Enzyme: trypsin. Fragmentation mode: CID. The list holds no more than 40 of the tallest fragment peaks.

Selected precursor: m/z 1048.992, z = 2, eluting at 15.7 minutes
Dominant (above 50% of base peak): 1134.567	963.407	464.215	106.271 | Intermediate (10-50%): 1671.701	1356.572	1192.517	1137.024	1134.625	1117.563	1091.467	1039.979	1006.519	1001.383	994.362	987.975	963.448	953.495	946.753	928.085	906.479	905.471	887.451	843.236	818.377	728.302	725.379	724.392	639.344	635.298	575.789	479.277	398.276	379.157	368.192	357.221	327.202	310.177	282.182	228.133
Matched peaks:
* 635.30 = y5
* 963.41 = y8
* 1091.47 = y9
* 1192.52 = y10
* 1671.70 = y15
* 228.13 = b2
* 327.20 = b3
* 905.47 = b9
* 1006.52 = b10
* 1134.57 = b11
* 310.18 = b3-NH3
* 724.39 = b8-H2O
* 725.38 = b8-NH3
* 887.45 = b9-H2O
* 1117.56 = b11-NH3
* 1039.98 = parent-H2O^2
* 379.16 = GSAY internal
* 464.22 = AYTQ internal
Call: VQVVTGSAYTQPCQTCQQR (90%)
Modified residues: none
Chemical formula: C86H141N27O30S2
Backbone bonds with an ion: 7 of 18
Measured neutral mass: 2095.969 Da